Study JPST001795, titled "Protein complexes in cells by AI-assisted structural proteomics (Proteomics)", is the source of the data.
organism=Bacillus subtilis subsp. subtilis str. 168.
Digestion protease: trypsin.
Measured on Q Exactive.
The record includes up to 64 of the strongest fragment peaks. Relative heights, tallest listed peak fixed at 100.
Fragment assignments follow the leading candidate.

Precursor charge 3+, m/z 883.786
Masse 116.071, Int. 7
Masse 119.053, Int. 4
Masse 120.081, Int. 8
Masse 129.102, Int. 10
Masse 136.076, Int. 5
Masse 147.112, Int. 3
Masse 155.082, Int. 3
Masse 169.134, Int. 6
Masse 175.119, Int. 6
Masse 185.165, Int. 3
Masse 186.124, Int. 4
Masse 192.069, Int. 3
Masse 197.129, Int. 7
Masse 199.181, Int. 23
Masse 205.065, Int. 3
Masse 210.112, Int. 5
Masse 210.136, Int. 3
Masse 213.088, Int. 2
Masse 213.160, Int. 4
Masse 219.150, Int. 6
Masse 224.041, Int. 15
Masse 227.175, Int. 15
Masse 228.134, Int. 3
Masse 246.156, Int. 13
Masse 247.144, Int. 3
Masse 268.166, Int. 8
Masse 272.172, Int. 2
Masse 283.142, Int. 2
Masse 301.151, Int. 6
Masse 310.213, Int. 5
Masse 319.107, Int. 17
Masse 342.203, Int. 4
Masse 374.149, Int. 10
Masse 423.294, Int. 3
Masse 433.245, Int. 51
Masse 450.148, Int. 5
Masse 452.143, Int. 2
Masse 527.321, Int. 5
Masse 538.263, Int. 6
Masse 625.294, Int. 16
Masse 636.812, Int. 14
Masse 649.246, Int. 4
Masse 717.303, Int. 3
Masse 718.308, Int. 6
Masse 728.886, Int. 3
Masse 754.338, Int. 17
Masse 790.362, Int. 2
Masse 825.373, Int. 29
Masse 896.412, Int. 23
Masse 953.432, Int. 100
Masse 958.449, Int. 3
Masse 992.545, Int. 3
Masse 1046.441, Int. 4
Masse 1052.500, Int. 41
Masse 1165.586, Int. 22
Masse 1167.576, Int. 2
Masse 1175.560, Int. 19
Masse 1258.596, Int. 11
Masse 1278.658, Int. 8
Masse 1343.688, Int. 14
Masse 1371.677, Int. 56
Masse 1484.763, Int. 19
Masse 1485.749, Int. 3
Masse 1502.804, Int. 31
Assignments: 175.119 [y1 +R], 246.156 [y2 +A], 538.263 [y4 +YE], 625.294 [y5 +S], 754.338 [y6 +E], 825.373 [y7 +A], 896.412 [y8 +A], 953.432 [y9 +G], 1052.500 [y10 +V], 1165.586 [y11 +L], 1278.658 [y12 +I], 227.175 [b2 +LI], 342.203 [b3 +D], 527.321 [b5 +GK], 1175.560 [b11], 636.812 [b12²⁺ +P], 1371.677 [b13 +V], 1484.763 [b14 +I], 199.181 [a2], 1343.688 [a13], 169.134 [int PV-CO], 185.165 [int VI-CO], 186.124 [int GK], 197.129 [int PV], 213.088 [int DP], 213.160 [int VI], 228.134 [int VGA], 301.151 [int DGK], 310.213 [int PVI], 423.294 [int PVIL], 649.246 [int PASYDD], 136.076 [imm Y]
Possible sequences:
#1 LIDGKPASYDDPVILVGAAESYEAR (0.99)
PTMs: none; Chemical formula: C118H185N29O40; Theoretical neutral mass: 2648.3334 Da; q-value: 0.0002; Protein: Thymidine kinase (tdk, Q03221); Taxon: Bacillus subtilis; Observed mass: 2648.336 Da; Residues whose order the peaks leave open: G4-K5, P6-D11, Y22-E23